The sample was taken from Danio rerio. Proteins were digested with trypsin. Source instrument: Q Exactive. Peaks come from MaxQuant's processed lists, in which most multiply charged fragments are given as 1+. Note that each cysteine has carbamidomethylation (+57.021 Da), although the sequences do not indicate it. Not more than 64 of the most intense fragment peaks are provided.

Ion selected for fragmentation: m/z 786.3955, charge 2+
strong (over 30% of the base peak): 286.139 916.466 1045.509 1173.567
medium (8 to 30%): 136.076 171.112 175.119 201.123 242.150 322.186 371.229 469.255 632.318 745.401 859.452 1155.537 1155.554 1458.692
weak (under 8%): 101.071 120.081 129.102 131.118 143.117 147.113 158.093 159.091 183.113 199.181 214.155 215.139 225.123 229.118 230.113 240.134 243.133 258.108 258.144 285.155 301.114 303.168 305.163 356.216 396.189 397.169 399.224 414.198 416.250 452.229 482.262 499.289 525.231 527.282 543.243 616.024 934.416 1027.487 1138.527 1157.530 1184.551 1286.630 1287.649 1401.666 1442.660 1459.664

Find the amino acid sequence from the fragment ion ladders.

Neutral mass 1570.776 Da (precursor m/z 786.3955, 2+).

From the C-terminus, the y series, with water plus one proton (19.018) as its origin:
y1 175.119: +156.101 = R
y2 322.186: +147.067 = F
y3 469.255: +147.069 = F
y4 632.318: +163.063 = Y
y5 745.401: +113.083 = L/I
y6 859.452: +114.051 = N
y7 916.466: +57.014 = G
y8 1045.509: +129.043 = E
y9 1173.567: +128.058 = Q
y11 1401.666: +228.099 = possibly D + L/I, or E + V, or M + P, or N + N
y12 1458.692: +57.026 = G
Gap from the last y ion to MH+: 113.09 = L/I

b ions read from the N-terminal end; the starting point is a proton (1.007):
b2 171.112: +170.105 = possibly A + V, or G + L/I
b3 286.139: +115.027 = D
b4 399.224: +113.085 = L/I
b5 527.282: +128.058 = Q

The match is the peptide IGDLQEGNLYFFR. Its calculated mass is 1570.778 Da. The steps do not tell L from I, so the letters chosen there are not shown by the ladders.

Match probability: 99%
Labelled peaks:
175.119: y1 +R
322.186: y2 +F
469.255: y3 +F
632.318: y4 +Y
745.401: y5 +L
859.452: y6 +N
916.466: y7 +G
1045.509: y8 +E
1173.567: y9 +Q
1401.666: y11 +DL
1458.692: y12 +G
171.112: b2 +IG
286.139: b3 +D
399.224: b4 +L
527.282: b5 +Q
158.093: y1-NH3
305.163: y2-NH3
452.229: y3-NH3
1155.554: y9-H2O
143.117: a2
258.144: a3
371.229: a4
499.289: a5
201.123: int(DL-CO)
214.155: int(LQ-CO)
229.118: int(DL)
230.113: int(QE-CO)
242.150: int(LQ)
258.108: int(QE)
285.155: int(GNL)
301.114: int(EGN)
414.198: int(GDLQ)
101.071: imm Q
120.081: imm F
136.076: imm Y